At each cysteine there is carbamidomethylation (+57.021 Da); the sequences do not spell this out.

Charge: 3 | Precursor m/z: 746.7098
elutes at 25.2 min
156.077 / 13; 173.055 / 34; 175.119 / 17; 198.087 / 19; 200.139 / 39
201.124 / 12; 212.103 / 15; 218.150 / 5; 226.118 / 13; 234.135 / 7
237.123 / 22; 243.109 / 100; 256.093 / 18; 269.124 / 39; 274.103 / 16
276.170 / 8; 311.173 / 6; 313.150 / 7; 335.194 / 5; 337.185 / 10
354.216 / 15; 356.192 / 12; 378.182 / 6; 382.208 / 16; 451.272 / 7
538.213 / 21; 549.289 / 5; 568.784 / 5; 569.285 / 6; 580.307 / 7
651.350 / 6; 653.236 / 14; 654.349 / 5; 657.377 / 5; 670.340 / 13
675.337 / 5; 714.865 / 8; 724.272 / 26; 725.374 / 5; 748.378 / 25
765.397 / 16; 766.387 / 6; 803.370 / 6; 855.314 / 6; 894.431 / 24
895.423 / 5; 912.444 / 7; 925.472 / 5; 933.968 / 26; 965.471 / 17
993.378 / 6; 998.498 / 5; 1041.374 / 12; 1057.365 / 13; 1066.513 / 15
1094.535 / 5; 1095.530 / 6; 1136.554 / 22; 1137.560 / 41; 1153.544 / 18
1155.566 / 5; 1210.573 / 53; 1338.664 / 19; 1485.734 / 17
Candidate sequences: {"[+43.0058]-EAKPNGIFKGSTAENAEYLR": "almost certain, 99%"}
Chemical formula: C97H152N28O33; Explained intensity: 37%; Backbone bonds with an ion: 14 of 19; Protein: Epidermal growth factor receptor (EGFR, P00533); Position in protein: 1180-1199; Species: Homo sapiens; Measured neutral mass: 2237.108 Da; Stretches of unproven order: A2-K3, P4-I7, Y18-L19
Explained peaks: {"b1": 173.055, "y1": 175.119, "b4-18^2": 226.118, "internal PNG": 269.124, "internal PNGI": 382.208, "y3": 451.272, "y4": 580.307, "y5": 651.350, "internal PNGIFK": 657.377, "y6": 765.397, "y7": 894.431, "y17-17^2": 925.472, "y17^2": 933.968, "y8": 965.471, "y9": 1066.513, "y10": 1153.544, "b11-17": 1155.566, "y11": 1210.573, "y12": 1338.664, "y13": 1485.734}

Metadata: Sample from Homo sapiens. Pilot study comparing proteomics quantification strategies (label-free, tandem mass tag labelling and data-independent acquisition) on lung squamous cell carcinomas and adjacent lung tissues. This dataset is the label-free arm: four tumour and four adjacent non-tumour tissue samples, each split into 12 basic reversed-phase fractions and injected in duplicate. Experimental condition: material: lung tissue; clinical group: lung squamous cell carcinoma tumor; method: label-free LC-MS/MS, Q Exactive, basic reversed-phase fractionation; fraction: bRPLC fraction 01. Digestion of the proteins employed trypsin. Peptides were fragmented with HCD.